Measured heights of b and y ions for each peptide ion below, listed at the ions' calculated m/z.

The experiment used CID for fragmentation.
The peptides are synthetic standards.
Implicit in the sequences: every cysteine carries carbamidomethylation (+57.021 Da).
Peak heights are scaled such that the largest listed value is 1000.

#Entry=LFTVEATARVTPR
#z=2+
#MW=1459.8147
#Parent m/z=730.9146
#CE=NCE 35
# M/Z,RelativeIntensity,Annotation
261.160,159,b2
272.172,364,y2
362.207,205,b3
373.219,432,y3
400.741,91,y7²⁺
436.259,1000,y8²⁺
461.276,45,b4
472.288,386,y4
495.274,68,b9²⁺
544.809,114,b10²⁺
550.315,182,y10²⁺
590.318,91,b5
595.332,91,b11²⁺
600.838,295,y11²⁺
628.389,227,y5
643.859,250,b12²⁺
661.356,68,b6
674.373,545,y12²⁺
699.426,795,y6
800.474,91,y7
871.511,159,y8
989.541,477,b9
1000.553,182,y9
1088.610,273,b10
1099.622,91,y10
1189.658,614,b11
1200.670,136,y11
1286.710,159,b12

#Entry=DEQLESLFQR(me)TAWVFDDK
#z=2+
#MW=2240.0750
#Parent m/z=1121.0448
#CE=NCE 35
# M/Z,RelativeIntensity,Annotation
373.135,50,b3
377.167,90,y3
486.219,40,b4
524.235,530,y4
576.296,20,y9²⁺
615.262,40,b5
623.304,350,y5
681.338,20,b11²⁺
702.294,40,b6
713.859,20,y11²⁺
716.857,50,b12²⁺
770.401,40,y12²⁺
809.383,520,y6
813.917,330,y13²⁺
815.378,40,b7
859.431,90,b14²⁺
878.439,60,y14²⁺
880.420,130,y7
932.965,90,b15²⁺
934.981,150,y15²⁺
962.447,60,b8
981.468,200,y8
990.479,210,b16²⁺
999.010,170,y16²⁺
1047.992,40,b17²⁺
1063.531,860,y17²⁺
1090.505,90,b9
1151.584,150,y9
1260.622,210,b10
1279.643,140,y10
1361.670,210,b11
1426.711,270,y11
1432.707,590,b12
1539.795,100,y12
1618.786,700,b13
1626.828,200,y13
1717.854,1000,b14
1755.870,70,y14
1864.923,320,b15
1868.954,20,y15
1979.950,640,b16

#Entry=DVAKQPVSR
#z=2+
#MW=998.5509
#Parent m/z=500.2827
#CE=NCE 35
# M/Z,RelativeIntensity,Annotation
175.119,91,y1
215.103,151,b2
262.151,61,y2
286.140,91,b3
357.716,182,y6²⁺
393.235,1000,y7²⁺
414.235,91,b4
442.769,485,y8²⁺
458.272,849,y4
542.293,303,b5
586.331,758,y5
714.426,182,y6
785.463,151,y7

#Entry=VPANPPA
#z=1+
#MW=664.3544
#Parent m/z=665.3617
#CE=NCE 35
# M/Z,RelativeIntensity,Annotation
187.108,20,y2
268.166,10,b3
284.160,1000,y3
382.208,750,b4
398.203,130,y4
479.261,200,b5
566.293,160,y6
576.314,60,b6

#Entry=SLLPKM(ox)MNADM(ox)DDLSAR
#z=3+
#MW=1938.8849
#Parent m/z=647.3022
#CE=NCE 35
# M/Z,RelativeIntensity,Annotation
201.123,60,b2
314.207,90,b3
333.188,30,y3
412.184,20,y7²⁺
446.272,30,y4
469.698,40,y8²⁺
501.759,30,b9²⁺
505.216,40,y9²⁺
559.273,30,b10²⁺
561.299,40,y5
562.238,100,y10²⁺
632.790,40,b11²⁺
676.326,40,y6
690.304,20,b12²⁺
747.817,30,b13²⁺
765.323,20,y13²⁺
804.359,50,b14²⁺
813.850,1000,y14²⁺
823.361,40,y7
847.875,10,b15²⁺
870.392,250,y15²⁺
883.394,20,b16²⁺
931.474,20,b8
938.388,30,y8
1002.511,10,b9

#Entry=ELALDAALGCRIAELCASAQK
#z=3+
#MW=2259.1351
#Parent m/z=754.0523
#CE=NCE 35
# M/Z,RelativeIntensity,Annotation
243.134,20,b2
275.171,20,y2
314.171,50,b3
346.208,150,y3
389.200,20,y7²⁺
427.255,30,b4
433.241,260,y4
489.240,20,y9²⁺
504.278,130,y5
542.282,30,b5
545.782,10,y10²⁺
585.800,140,b11²⁺
613.319,50,b6
623.832,110,y11²⁺
642.342,160,b12²⁺
664.308,390,y6
677.861,200,b13²⁺
684.356,90,b7
703.848,220,y12²⁺
732.358,1000,y13²⁺
742.382,310,b14²⁺
777.392,210,y7
788.900,460,y14²⁺
797.440,150,b8
798.924,190,b15²⁺
824.419,450,y15²⁺
854.462,30,b9
859.937,550,y16²⁺
878.940,170,b16²⁺
906.435,300,y8
914.458,310,b17²⁺
917.451,770,y17²⁺
957.974,420,b18²⁺
973.993,150,y18²⁺
977.472,270,y9
993.493,70,b19²⁺
1009.512,570,y19²⁺
1014.492,20,b10
1057.522,140,b20²⁺
1090.556,30,y10
1170.594,20,b11
1354.715,20,b13
1483.757,10,b14
1596.841,20,b15

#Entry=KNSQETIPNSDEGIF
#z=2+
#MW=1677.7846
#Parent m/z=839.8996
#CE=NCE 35
# M/Z,RelativeIntensity,Annotation
587.278,20,b5
672.307,10,b12²⁺
688.326,30,b6
700.818,30,b13²⁺
757.360,150,b14²⁺
801.410,1000,b7
878.389,910,y8
991.473,30,y9
1012.506,10,b9
1092.521,20,y10
1099.538,10,b10
1214.565,10,b11
1221.563,10,y11
1343.607,10,b12

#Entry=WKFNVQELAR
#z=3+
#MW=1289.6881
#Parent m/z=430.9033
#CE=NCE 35
# M/Z,RelativeIntensity,Annotation
158.094,30,b2²⁺
175.119,50,y1
244.645,60,y4²⁺
246.156,150,y2
308.674,200,y5²⁺
315.182,120,b2
338.184,230,b5²⁺
358.208,110,y6²⁺
359.240,360,y3
402.214,420,b6²⁺
415.230,30,y7²⁺
466.735,160,b7²⁺
488.283,1000,y4
523.277,30,b8²⁺
552.812,180,y9²⁺
558.795,230,b9²⁺
576.293,70,b4
616.341,320,y5
675.361,130,b5
715.410,10,y6
803.420,20,b6

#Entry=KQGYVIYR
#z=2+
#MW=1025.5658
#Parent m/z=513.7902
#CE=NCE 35
# M/Z,RelativeIntensity,Annotation
175.119,33,y1
239.126,110,b4²⁺
257.161,55,b2
338.182,99,y2
426.734,22,b7²⁺
449.743,44,y7²⁺
451.266,132,y3
477.246,33,b4
550.335,143,y4
576.314,33,b5
689.398,44,b6
713.398,66,y5
770.420,857,y6
852.461,33,b7
898.478,1000,y7